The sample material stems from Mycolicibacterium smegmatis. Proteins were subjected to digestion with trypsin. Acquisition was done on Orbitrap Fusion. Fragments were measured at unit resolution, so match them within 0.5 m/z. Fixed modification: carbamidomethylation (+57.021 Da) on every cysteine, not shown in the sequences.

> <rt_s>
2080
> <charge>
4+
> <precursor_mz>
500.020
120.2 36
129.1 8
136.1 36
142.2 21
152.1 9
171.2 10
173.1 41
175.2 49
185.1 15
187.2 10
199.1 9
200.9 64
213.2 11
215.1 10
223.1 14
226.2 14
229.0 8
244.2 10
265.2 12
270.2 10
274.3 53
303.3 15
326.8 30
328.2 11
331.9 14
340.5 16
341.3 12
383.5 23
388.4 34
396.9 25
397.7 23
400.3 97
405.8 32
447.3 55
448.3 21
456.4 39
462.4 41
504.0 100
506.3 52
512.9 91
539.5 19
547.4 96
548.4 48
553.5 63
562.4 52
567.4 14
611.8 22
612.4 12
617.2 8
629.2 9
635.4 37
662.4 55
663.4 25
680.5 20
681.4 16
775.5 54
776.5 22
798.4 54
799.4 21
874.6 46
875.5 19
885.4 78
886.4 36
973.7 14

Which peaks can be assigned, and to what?
ion	m/z
y1 +R	175.2
y2 +K	303.3
y3 +P	400.3
y3++	200.9
y4 +F	547.4
y4++	274.3
y5 +D	662.4
y6 +L	775.5
y6++	388.4
y7 +V	874.6
y8 +V	973.7
b2 +LT	215.1
b6	680.5
b8++ +NE	462.4
b9++ +T	512.9
b10++ +V	562.4
b11++ +V	611.8
b9-H2O++	504.0
a2	187.2
a3	244.2
y5++ or b6-H2O++	331.9
immonium F	120.2
y6 iso1	776.5
y7 iso1	875.5

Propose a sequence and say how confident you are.
LTGRDHNETVVLDFPKR
Match probability: 99%
Next best: n/a

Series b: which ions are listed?
b2, b6, b8, b9, b10 and b11.

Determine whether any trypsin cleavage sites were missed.
n = 2; after R4 and K16.